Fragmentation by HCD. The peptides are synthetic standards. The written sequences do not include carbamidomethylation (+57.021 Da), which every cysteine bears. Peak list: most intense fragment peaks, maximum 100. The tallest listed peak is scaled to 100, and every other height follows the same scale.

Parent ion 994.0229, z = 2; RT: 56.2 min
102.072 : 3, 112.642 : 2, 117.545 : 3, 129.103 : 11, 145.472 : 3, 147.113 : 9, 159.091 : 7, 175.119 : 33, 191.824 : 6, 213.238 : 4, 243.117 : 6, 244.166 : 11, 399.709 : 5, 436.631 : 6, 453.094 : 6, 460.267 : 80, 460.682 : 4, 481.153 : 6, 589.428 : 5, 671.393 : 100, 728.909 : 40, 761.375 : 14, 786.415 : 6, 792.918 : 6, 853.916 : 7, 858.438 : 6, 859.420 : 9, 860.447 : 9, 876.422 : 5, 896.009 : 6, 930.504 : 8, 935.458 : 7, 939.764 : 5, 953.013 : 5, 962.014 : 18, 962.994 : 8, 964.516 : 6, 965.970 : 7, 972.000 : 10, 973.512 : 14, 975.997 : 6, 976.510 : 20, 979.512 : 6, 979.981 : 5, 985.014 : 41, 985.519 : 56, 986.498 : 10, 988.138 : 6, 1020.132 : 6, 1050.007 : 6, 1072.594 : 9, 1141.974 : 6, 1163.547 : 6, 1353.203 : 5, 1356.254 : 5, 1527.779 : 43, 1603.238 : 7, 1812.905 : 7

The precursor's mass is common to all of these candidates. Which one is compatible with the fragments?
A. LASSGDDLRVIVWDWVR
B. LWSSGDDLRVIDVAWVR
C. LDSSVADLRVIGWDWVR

Answer A: LASSGDDLRVIVWDWVR. For the b and y ions, the match counts are 12 for A, 6 for B and 5 for C.

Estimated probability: 99%
Annotation: [(671.393, "y10++"), (460.267, "y3+"), (985.519, "prec-NH3++"), (1527.779, "b14+"), (985.014, "prec-H2O++"), (728.909, "y11++"), (175.119, "y1+"), (973.512, "y7+"), (761.375, "y5+"), (244.166, "a3+"), (860.447, "y6+"), (1072.594, "y8+"), (159.091, "imm. W"), (1812.905, "b16+"), (858.438, "y14++"), (786.415, "y12++")]